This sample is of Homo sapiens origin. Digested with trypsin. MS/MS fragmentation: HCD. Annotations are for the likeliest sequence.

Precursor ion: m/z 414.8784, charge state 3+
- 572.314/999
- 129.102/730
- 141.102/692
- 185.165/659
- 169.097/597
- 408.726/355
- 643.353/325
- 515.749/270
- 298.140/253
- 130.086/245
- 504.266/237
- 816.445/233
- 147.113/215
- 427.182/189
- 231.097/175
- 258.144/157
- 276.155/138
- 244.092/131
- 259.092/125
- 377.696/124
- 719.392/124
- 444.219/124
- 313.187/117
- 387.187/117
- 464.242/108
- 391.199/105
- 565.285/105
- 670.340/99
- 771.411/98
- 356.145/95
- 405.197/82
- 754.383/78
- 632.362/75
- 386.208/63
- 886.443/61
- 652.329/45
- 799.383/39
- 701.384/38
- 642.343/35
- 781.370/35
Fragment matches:
m/z 147.11: y(1) +K
m/z 276.16: y(2) +E
m/z 405.20: y(3) +E
m/z 504.27: y(4) +V
m/z 632.36: y(5) +K
m/z 719.39: y(6) +S
m/z 816.45: y(7) +P
m/z 408.73: y(7)++
m/z 169.10: b(2) +[Delta:H(2)C(2)]-AA
m/z 298.14: b(3) +E
m/z 427.18: b(4) +E
m/z 129.10: y(1)-H2O
m/z 130.09: y(1)-NH3
m/z 258.14: y(2)-H2O
m/z 387.19: y(3)-H2O
m/z 701.38: y(6)-H2O
m/z 464.24: y(8)-H2O++
m/z 141.10: a(2)
m/z 231.10: EE-CO internal
m/z 259.09: EE internal
m/z 313.19: PSK internal
m/z 356.15: EEP internal
m/z 670.34: PSKVEE internal
First choice: [Delta:H(2)C(2)]-AAEEPSKVEEK
Est. probability: 85%
Matched intensity: 61%
Backbone bonds with an ion: 9 of 10
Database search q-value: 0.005
Source protein: Myristoylated alanine-rich C-kinase substrate (MARCKS, P29966)
Location: 257-267
Taxon: Homo sapiens
Neutral mass: 1241.613 Da
Stretches of unproven order: A1-A2